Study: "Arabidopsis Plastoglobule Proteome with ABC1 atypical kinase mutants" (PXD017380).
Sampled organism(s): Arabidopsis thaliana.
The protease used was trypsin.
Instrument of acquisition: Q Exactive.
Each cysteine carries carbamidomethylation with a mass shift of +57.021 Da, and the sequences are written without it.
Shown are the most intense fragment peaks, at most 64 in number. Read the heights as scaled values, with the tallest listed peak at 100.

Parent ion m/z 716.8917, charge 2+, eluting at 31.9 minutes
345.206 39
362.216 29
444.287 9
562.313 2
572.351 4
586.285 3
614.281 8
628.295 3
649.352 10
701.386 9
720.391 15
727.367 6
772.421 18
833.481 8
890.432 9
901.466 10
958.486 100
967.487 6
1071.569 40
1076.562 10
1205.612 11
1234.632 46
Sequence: VVYLGEAEQVPTK (99%)
Precursor mass error: +5.5 ppm
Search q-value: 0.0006
Neutral mass: 1431.769 Da
Order not shown by the fragments: E8-Q9, V10-K13
Labelled peaks:
mz,ion
444.287,y4
701.386,y6
772.421,y7
901.466,y8
958.486,y9
1071.569,y10
1234.632,y11